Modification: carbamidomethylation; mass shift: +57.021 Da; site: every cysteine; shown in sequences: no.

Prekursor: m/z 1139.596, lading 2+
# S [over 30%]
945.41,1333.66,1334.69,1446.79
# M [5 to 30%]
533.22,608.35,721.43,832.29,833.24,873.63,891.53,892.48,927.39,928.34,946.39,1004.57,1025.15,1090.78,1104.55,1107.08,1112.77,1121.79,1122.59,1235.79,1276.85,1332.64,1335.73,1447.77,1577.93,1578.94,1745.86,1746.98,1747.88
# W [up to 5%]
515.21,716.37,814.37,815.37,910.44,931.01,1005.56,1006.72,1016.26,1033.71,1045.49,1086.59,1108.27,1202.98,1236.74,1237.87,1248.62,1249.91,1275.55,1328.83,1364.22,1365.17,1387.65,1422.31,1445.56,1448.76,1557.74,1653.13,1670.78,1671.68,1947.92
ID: TQTSDPAMLPTMIGLLAEAGVR[Label:13C(6)], probability 99%
Modifications: a heavy SILAC label on R22; Theoretical neutral mass: 2277.1804 Da; Intensity explained: 69%; Cleavages seen: 11 of 21; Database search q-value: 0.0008; From protein: D-3-phosphoglycerate dehydrogenase (PHGDH, O43175); Protein positions: 470-491; Protein's organism: Homo sapiens; Residues the ladder does not order: T1-Q2, P6-A7, P10-M12, G14-L15, A17-R22
What each peak is:
y13: 1333.66
y13+i: 1334.69
y14: 1446.79
b9: 945.41
y17: 1745.86
y14+i: 1447.77
y17+i: 1746.98
b9-H2O: 927.39
y9: 891.53
b9+i: 946.39
y17²⁺: 873.63
y15: 1577.93
b8: 832.29
y10: 1004.57
y7: 721.43
y15+i: 1578.94
y9+i: 892.48
y20²⁺: 1025.15
b5: 533.22
y6: 608.35
b8-H2O: 814.37
y10+i: 1005.56
b13: 1387.65
b15: 1557.74
b16: 1670.78
b16+i: 1671.68
y18²⁺: 931.01
b5-H2O: 515.21
y19: 1947.92

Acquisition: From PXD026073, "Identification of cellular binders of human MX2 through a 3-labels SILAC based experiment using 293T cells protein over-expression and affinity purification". The material is from Homo sapiens. Experimental condition: strain: 293T; material: cell lysate; extract: streptavidin affinity purification. The peptides result from digestion with trypsin. The instrument was LTQ Orbitrap Velos. Expect fragment mass errors of up to 0.5 m/z.